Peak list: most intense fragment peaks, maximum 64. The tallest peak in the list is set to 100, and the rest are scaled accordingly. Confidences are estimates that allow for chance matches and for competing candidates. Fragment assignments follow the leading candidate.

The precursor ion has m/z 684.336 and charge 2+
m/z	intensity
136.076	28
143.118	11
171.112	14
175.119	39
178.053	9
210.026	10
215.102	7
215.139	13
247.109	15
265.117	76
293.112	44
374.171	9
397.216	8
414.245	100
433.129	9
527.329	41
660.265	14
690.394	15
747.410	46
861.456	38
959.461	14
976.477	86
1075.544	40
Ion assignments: 175.119 -> y1 | 414.245 -> y4 | 527.329 -> y5 | 690.394 -> y6 | 747.410 -> y7 | 861.456 -> y8 | 976.477 -> y9 | 1075.544 -> y10 | 293.112 -> b2 | 397.216 -> y4-17 | 959.461 -> y9-17 | 374.171 -> b3-18 | 660.265 -> b6-18 | 265.117 -> a2 | 215.102 -> internal-VD | 136.076 -> imm. Y
Putative peptide: EYVDNGYLPAAR, 99%
Mods: none
Chemical formula: C61H90N16O20
Calculated monoisotopic mass: 1366.6517 Da
Intensity explained: 88%
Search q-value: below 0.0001
Protein: glycogen phosphorylase (RAM_08145, A0A9R0U6Y6)
Protein's organism: Amycolatopsis mediterranei
Order not shown by the fragments: E1-Y2, P9-A11

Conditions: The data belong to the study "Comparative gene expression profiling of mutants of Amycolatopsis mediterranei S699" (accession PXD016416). Derived from Amycolatopsis mediterranei S699. Sample conditions: material: cells. Cleavage enzyme: trypsin. Instrument | Q Exactive.